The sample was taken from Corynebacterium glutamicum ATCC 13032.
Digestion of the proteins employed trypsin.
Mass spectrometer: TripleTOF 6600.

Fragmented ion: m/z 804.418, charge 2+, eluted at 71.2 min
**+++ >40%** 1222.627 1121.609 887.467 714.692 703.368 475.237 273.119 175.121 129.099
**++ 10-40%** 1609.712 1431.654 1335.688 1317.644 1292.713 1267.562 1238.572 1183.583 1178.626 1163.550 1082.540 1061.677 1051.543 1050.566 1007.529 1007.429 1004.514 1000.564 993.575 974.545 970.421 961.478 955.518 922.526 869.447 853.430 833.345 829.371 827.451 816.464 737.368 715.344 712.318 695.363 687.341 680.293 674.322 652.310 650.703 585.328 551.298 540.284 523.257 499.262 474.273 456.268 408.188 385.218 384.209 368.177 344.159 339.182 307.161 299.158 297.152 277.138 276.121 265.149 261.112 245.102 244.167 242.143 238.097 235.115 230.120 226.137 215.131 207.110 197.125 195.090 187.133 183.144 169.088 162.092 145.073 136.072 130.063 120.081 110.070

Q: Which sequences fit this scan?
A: SGQITAYALTQLADR (very high, 99%)

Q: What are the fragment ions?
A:
mz,ion
175.121,y1
474.273,y4
703.368,y6
816.464,y7
1050.566,y9
1121.609,y10
1222.627,y11
273.119,b3
344.159,y3-NH3
456.268,y4-H2O
540.284,b6-H2O
887.467,b9-H2O

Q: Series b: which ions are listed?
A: b3.